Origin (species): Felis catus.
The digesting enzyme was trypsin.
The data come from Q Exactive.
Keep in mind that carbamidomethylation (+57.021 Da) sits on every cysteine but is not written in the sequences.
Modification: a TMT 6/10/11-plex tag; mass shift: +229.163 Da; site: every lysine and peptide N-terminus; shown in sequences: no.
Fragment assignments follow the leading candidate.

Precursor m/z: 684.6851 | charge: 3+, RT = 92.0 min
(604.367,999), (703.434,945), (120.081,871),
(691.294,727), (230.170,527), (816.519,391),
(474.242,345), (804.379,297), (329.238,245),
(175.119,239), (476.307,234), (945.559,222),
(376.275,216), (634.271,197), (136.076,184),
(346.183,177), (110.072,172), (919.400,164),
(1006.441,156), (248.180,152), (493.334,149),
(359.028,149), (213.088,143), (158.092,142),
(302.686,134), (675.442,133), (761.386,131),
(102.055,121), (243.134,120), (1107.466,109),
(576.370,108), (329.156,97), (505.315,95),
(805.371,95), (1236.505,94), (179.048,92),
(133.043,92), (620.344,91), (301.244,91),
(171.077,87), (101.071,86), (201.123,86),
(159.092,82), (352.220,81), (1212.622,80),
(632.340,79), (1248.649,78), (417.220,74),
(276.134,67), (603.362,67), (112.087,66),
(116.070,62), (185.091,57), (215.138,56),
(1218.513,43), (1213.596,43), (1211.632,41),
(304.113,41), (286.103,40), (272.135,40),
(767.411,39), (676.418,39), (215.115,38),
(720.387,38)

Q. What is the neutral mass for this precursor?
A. First m/z − 1.00728, then × 3: 2051.033 Da.

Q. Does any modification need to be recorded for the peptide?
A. None.

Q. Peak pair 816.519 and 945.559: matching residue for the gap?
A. Taking the difference yields 129.040, in agreement with glutamate (E), residue mass 129.043.

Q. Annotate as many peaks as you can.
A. 175.119 = y1 +R, 346.183 = y4 +GGG, 417.220 = y5 +A, 474.242 = y6 +G, 634.271 = y7 +C, 691.294 = y8 +G, 804.379 = y9 +L, 919.400 = y10 +D, 1006.441 = y11 +S, 329.238 = b1 +V, 476.307 = b2 +F, 604.367 = b3 +Q, 703.434 = b4 +V, 816.519 = b5 +L, 945.559 = b6 +E, 158.092 = y1-NH3, 215.115 = y2-NH3, 272.135 = y3-NH3, 329.156 = y4-NH3, 1218.513 = y13-H2O, 301.244 = a1, 576.370 = a3, 675.442 = a4, 215.138 = int LE-CO, 243.134 = int LE, 276.134 = int FQ, 286.103 = int TSD-H2O, 304.113 = int TSD, 101.071 = imm(Q), 102.055 = imm(E), 112.087 = imm(R-NH3), 120.081 = imm(F), 133.043 = imm(C(cam)), 230.170 = cleaved tag

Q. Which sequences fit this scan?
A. VFQVLETSDLGCGAGGGR
Confidence: 99%